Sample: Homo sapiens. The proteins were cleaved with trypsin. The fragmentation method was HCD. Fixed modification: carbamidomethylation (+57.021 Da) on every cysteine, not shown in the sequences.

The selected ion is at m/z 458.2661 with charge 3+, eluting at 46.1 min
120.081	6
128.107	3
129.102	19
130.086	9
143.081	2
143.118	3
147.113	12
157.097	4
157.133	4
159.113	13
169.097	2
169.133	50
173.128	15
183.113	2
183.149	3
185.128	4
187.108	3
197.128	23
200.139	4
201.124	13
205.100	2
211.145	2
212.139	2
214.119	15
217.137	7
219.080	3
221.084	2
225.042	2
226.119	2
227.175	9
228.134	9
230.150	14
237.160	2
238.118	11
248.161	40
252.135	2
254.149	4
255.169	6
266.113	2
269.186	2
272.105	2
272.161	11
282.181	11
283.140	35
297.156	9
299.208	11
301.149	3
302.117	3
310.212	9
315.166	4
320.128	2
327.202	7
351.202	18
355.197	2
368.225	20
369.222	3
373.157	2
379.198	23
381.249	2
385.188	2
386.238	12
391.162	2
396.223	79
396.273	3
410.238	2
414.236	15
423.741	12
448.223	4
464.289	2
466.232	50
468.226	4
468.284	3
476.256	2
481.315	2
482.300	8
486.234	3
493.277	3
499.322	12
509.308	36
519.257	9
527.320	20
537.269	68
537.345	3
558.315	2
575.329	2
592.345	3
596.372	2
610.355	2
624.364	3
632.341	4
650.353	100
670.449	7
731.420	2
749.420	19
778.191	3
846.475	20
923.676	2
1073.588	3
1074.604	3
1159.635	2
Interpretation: ISVGGLPVLASMTK
ID confidence: 0.99
Not ruled out: nothing close
Molecular formula: C61H109N15O18S; Precursor error: -2.3 ppm; Intensity explained: 77%; Order taken from the database: I1-S2
Ion assignments: y1-H2O (129.102) | y1-NH3 (130.086) | y1 (147.113) | int. VG (157.097) | int. LA-CO (157.133) | int. SV-CO (159.113) | int. SV-H2O (169.097) | int. PV-CO (169.133) | a2 (173.128) | b2-H2O (183.113) | int. LP-CO (183.149) | int. LA (185.128) | int. SV (187.108) | int. PV (197.128) | b2 (201.124) | int. LP (211.145) | int. VGG (214.119) | int. SM (219.080) | int. GGL (228.134) | y2-H2O (230.150) | y2 (248.161) | int. LAS-H2O (254.149) | int. LAS (272.161) | b3-H2O (282.181) | int. SVGG (301.149) | int. SMT-H2O (302.117) | int. LPV (310.212) | int. SMT (320.128) | int. VGGL (327.202) | y3 (379.198) | int. PVLA (381.249) | a5 (386.238) | int. ASMT (391.162) | b5-H2O (396.223) | b5 (414.236) | y8²⁺ (423.741) | y4-H2O (448.223) | y4 (466.232) | int. PVLAS (468.284) | a6 (499.322) | b6-H2O (509.308) | y5-H2O (519.257) | b6 (527.320) | y5 (537.269) | a7 (596.372) | b7 (624.364) | y6-H2O (632.341) | y6 (650.353) | y7-H2O (731.420) | y7 (749.420) | y8 (846.475) | y11 (1073.588)